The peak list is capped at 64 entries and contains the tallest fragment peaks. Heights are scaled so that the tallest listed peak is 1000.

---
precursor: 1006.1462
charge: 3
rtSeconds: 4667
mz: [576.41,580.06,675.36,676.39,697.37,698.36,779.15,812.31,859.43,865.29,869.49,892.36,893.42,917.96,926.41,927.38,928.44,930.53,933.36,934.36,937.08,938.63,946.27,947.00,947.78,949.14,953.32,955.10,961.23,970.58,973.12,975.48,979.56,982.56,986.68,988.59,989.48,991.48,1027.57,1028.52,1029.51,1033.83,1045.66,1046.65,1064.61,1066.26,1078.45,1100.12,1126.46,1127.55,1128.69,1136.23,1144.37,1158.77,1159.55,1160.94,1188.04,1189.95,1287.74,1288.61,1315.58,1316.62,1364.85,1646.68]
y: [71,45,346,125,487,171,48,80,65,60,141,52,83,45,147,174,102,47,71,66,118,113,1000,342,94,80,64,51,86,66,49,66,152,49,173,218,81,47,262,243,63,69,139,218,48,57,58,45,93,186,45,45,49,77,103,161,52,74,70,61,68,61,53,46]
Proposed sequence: (tmtpro)-AAEVPSSVIEDC(cam)DNVVTGGDPFYDR (99%)
Elemental formula: C123[13C]7H199N31[15N]2O47S; Precursor error: +2.5 ppm; Share of listed intensity explained: 49%; Cleavages seen: 11 of 24; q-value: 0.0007; Taxon: Homo sapiens; Measured neutral mass: 3015.417 Da
Annotated peaks:
b3	576.41
b4	675.36
b4 isotope	676.39
y5	697.37
y5 isotope	698.36
y6	812.31
b6	859.43
y7	869.49
y8	926.41
b15-H2O^2+	937.08
b15^2+	946.27
y17^2+ or b16-H2O^2+	986.68
y9 or b8-H2O	1027.57
b8	1045.66
y10	1126.46
b9	1158.77
b20^2+	1160.94
b10	1287.74
b10 isotope	1288.61

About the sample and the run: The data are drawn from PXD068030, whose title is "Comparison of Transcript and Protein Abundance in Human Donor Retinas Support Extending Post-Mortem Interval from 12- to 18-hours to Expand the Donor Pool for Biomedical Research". Origin (species): Homo sapiens. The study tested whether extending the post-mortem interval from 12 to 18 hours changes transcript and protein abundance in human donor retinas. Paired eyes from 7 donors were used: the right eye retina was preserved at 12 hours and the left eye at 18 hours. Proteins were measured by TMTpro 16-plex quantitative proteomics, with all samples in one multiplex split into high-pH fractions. Conditions of this sample: material: retina (macular punch inferior to fovea); mixed in multiplex: post-mortem interval 12 h and 18 h, 7 donors; fraction: high pH fraction 17% acetonitrile. The digestion used trypsin. Instrument used: Orbitrap Eclipse. Fragmentation used: CID. Expect fragment mass errors of up to 0.5 m/z.